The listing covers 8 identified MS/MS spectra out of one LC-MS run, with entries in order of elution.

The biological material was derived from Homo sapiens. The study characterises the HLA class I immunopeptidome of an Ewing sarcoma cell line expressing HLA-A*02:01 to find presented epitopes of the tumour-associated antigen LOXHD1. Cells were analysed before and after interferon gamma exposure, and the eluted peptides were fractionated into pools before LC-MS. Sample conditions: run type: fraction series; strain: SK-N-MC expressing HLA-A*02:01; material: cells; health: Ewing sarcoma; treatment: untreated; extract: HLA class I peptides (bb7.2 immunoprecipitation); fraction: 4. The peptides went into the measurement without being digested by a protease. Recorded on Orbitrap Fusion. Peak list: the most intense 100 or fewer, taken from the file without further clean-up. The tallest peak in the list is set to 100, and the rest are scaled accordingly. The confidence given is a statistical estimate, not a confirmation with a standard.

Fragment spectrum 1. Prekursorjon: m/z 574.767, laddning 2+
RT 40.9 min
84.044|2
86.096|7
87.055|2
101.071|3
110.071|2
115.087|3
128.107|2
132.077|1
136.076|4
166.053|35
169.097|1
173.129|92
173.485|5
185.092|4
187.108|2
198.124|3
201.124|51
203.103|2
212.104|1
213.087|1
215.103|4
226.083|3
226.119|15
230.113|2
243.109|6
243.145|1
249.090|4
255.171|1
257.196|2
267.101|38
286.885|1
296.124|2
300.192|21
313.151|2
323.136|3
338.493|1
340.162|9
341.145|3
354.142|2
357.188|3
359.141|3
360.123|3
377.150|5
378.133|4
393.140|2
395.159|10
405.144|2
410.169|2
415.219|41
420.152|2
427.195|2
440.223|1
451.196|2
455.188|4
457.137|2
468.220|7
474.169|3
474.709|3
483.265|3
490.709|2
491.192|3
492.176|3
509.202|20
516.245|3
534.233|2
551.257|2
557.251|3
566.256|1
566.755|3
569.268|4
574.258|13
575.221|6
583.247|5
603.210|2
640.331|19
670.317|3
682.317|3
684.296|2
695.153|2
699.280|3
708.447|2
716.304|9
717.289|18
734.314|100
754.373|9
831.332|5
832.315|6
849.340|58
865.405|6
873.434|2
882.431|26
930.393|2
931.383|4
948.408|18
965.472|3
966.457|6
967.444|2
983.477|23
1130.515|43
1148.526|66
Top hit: SIVDPQNQTM[Oxidation] [99%]
Mods: oxidation on M10
Share of listed intensity explained: 83%
Peak labels:
84.044	Q-NH3 immonium
86.096	L/I immonium
87.055	N immonium
101.071	Q immonium
166.053	y1
173.129	a2
185.092	DP-CO internal
187.108	VD-CO internal
198.124	PQ-CO internal
201.124	b2
203.103	y2-CH4SO
212.104	QT-H2O internal
213.087	DP internal
215.103	VD internal
226.119	PQ internal
230.113	QT internal
243.109	QN internal
249.090	y2-H2O
267.101	y2
300.192	b3
340.162	PQN internal
341.145	DPQ internal
377.150	y3-H2O
378.133	y3-NH3
395.159	y3
415.219	b4
455.188	DPQN internal
468.220	PQNQ internal
491.192	y4-H2O
492.176	y4-NH3
509.202	y4
566.256	p-NH3++
569.268	PQNQT internal
640.331	b6
670.317	y6-CH4SO
716.304	y6-H2O
717.289	y6-NH3
734.314	y6
754.373	b7
831.332	y7-H2O
832.315	y7-NH3
849.340	y7
865.405	b8-NH3
882.431	b8
930.393	y8-H2O
931.383	y8-NH3
948.408	y8
965.472	b9-H2O
966.457	b9-NH3
983.477	b9
1148.526	p

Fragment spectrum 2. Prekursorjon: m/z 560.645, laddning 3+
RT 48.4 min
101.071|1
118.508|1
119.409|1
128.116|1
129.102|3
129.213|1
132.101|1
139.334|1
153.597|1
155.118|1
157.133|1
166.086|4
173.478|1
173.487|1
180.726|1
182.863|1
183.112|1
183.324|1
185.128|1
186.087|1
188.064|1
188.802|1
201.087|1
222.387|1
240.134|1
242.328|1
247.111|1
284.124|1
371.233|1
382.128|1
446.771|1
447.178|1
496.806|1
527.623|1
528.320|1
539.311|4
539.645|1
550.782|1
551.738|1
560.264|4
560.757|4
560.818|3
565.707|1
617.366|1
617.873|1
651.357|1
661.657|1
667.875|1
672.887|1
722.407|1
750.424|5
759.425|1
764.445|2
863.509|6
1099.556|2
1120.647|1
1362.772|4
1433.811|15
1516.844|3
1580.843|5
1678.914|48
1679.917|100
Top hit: VM[Oxidation]AEIEKLGQKYRV [90%]
Mods: oxidation on M2
Share of listed intensity explained: 60%
Peak labels:
101.071	Q immonium
183.112	b2-CH4SO
247.111	b2
527.623	y13+++
539.311	p-CH4SO+++
539.645	p-CH4SO+++ iso1
617.366	y10++
672.887	y11-H2O++
750.424	y6
863.509	y7
1120.647	y9
1362.772	y11
1433.811	y12
1516.844	y13-CH4SO
1580.843	y13
1679.917	p

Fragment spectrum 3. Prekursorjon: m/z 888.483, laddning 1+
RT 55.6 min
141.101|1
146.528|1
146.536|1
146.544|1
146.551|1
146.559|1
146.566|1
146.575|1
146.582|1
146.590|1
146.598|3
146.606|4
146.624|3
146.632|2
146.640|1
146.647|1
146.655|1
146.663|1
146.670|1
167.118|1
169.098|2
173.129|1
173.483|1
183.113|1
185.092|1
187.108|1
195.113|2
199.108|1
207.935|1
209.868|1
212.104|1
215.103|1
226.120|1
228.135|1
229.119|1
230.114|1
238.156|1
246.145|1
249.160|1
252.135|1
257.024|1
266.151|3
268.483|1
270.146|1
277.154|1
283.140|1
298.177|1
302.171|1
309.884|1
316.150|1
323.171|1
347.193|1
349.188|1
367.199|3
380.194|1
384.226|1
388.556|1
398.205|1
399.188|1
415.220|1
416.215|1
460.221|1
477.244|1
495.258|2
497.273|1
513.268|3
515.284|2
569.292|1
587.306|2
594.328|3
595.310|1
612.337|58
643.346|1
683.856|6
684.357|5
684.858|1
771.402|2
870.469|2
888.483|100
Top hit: YLPPATQV [98%]
Mods: none
Share of listed intensity explained: 78%
Peak labels:
141.101	PA-CO internal
167.118	PP-CO internal
169.098	PA internal
195.113	PP internal
212.104	TQ-H2O internal
228.135	y2-H2O
230.114	TQ internal
246.145	y2
249.160	a2
252.135	PAT-H2O internal
266.151	PPA internal
270.146	PAT internal
277.154	b2
347.193	y3
367.199	PPAT internal
398.205	PATQ internal
495.258	PPATQ internal
497.273	y5-H2O
515.284	y5
594.328	y6-H2O
595.310	y6-NH3
612.337	y6
643.346	b6
771.402	b7
870.469	p-H2O
888.483	p

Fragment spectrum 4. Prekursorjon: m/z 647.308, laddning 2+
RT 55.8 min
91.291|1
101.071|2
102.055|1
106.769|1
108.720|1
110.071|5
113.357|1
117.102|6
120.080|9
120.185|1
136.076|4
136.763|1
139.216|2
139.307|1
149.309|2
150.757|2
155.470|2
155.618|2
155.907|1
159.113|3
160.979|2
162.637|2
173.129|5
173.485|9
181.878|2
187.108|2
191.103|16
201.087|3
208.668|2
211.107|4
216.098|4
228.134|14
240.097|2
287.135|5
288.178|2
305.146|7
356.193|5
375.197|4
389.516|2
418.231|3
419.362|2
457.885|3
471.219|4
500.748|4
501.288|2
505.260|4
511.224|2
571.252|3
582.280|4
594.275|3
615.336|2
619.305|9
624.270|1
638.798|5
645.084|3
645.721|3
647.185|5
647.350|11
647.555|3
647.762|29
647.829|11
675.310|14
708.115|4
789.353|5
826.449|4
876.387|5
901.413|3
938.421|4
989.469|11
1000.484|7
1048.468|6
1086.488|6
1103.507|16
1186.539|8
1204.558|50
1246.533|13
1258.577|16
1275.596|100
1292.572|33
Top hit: VQQDGFNSLNTA [99%]
Mods: none
Share of listed intensity explained: 39%
Peak labels:
101.071	Q immonium
120.080	F immonium
191.103	y2
211.107	b2-NH3
216.098	NT internal
228.134	b2
287.135	y3-H2O
305.146	y3
356.193	b3
418.231	y4
471.219	b4
505.260	y5
619.305	y6
638.798	p-NH3++
675.310	b6
789.353	b7
876.387	b8
938.421	y9
989.469	b9
1048.468	y10-H2O
1086.488	b10-NH3
1103.507	b10
1186.539	b11-H2O
1204.558	b11

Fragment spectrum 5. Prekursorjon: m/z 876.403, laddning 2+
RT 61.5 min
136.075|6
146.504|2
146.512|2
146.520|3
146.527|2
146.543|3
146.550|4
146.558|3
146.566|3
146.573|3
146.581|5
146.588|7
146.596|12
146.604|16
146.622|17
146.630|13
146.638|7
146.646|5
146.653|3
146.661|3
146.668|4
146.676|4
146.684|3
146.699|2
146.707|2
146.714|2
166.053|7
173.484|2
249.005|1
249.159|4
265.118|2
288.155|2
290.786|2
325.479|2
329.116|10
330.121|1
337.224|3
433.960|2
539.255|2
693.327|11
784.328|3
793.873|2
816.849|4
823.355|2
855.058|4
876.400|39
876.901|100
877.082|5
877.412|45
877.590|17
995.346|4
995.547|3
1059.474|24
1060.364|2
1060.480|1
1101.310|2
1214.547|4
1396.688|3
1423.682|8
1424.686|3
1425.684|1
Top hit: YLSSENHLDPGPIYM[Oxidation] [90%]
Mods: oxidation on M15
Share of listed intensity explained: 26%
Peak labels:
136.075	Y immonium
166.053	y1
249.159	a2
265.118	y2-CH4SO
288.155	LSS internal
329.116	y2
330.121	y2 iso1
539.255	y4
693.327	y6
793.873	b14++
876.400	p++
1059.474	b9
1060.480	b9 iso1
1423.682	b13
1424.686	b13 iso1
1425.684	b13 iso2

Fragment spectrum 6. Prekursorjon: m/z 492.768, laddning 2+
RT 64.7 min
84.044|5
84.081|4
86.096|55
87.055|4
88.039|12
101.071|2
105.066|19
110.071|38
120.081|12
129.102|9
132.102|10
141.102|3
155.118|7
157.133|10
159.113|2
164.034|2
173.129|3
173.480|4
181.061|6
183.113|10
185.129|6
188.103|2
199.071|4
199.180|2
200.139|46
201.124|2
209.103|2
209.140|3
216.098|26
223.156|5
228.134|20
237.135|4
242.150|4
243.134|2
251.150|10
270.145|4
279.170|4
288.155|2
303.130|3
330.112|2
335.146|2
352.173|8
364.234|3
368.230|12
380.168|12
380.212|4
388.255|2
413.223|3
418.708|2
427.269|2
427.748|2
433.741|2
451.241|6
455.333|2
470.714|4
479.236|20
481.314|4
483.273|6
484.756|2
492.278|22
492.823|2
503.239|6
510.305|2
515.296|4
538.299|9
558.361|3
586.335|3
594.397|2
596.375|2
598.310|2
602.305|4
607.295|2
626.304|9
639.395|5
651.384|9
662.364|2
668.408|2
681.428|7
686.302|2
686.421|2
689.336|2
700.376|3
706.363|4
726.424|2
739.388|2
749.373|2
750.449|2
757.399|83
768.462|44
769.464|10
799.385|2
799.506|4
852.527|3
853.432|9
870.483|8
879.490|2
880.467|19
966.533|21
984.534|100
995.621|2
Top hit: NLGNAHVFL [99%]
Mods: none
Share of listed intensity explained: 36%
Peak labels:
86.096	L/I immonium
87.055	a1
110.071	H immonium
120.081	F immonium
132.102	y1
200.139	a2
228.134	b2
279.170	y2
380.168	GNAH internal
418.708	b8-NH3++
515.296	y4
586.335	y5
607.295	b6
689.336	b7-NH3
700.376	y6
706.363	b7
757.399	y7
853.432	b8
870.483	y8
Probably co-isolated: SQSSLIHLV, 2+, precursor 492.28. Ions: b2 216.098, b3 303.130, y3 368.230, y4 481.314, y5 594.397, y6 681.428, y7 768.462

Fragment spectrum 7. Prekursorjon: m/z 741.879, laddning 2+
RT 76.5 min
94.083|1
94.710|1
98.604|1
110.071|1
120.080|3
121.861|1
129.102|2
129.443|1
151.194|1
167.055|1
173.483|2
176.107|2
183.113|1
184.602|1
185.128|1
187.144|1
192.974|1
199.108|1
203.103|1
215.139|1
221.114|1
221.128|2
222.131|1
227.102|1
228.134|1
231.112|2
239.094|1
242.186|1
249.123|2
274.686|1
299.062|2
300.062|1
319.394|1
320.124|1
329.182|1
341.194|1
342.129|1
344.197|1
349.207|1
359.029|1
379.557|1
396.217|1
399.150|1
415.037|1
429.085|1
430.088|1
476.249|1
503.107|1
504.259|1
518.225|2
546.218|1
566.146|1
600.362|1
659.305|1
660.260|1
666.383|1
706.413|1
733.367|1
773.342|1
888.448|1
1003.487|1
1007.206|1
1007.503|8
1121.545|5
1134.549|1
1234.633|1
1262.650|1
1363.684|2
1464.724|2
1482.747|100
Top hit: FTINPEDGFIKTT [90%]
Mods: none
Share of listed intensity explained: 79%
Peak labels:
120.080	F immonium
203.103	y2-H2O
221.114	y2
221.128	a2
222.131	a2 iso1
231.112	b2-H2O
249.123	b2
344.197	b3-H2O
349.207	y3
476.249	b4
504.259	y9++
666.383	y6
733.367	p-NH3++
1007.503	y9
1121.545	y10
1134.549	b10
1234.633	y11
1262.650	b11
1363.684	b12
1482.747	p

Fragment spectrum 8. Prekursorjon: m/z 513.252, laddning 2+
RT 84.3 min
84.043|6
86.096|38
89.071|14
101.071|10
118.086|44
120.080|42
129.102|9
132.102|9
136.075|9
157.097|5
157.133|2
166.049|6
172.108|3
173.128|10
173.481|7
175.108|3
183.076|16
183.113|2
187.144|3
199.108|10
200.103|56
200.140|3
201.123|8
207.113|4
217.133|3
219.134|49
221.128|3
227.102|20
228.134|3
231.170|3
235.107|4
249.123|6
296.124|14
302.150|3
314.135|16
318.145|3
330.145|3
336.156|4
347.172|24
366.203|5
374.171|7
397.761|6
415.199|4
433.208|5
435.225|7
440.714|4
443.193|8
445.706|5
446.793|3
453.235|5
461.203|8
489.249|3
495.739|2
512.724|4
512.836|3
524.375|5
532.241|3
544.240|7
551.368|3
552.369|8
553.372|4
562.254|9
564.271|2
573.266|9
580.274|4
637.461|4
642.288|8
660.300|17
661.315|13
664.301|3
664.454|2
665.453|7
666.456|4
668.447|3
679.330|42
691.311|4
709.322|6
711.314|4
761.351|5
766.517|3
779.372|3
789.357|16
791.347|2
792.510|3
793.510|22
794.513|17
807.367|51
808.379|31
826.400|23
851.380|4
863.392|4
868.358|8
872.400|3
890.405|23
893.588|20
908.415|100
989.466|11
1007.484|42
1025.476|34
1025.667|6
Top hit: AQFPESFTV [99%]
Mods: none
Share of listed intensity explained: 60%
Peak labels:
84.043	E-H2O immonium
101.071	Q immonium
118.086	y1
120.080	F immonium
172.108	a2
183.076	b2-NH3
199.108	PE-CO internal
200.103	b2
201.123	y2-H2O
207.113	SF-CO internal
219.134	y2
221.128	FT-CO internal
227.102	PE internal
235.107	SF internal
249.123	FT internal
296.124	PES-H2O internal
314.135	PES internal
318.145	SFT-H2O internal
330.145	b3-NH3
336.156	SFT internal
347.172	b3
366.203	y3
374.171	FPE internal
435.225	y4-H2O
453.235	y4
461.203	FPES internal
562.254	PESFT internal
564.271	y5-H2O
573.266	b5
642.288	b6-H2O
660.300	b6
661.315	y6-H2O
679.330	y6
779.372	a7
789.357	b7-H2O
807.367	b7
826.400	y7
890.405	b8-H2O
908.415	b8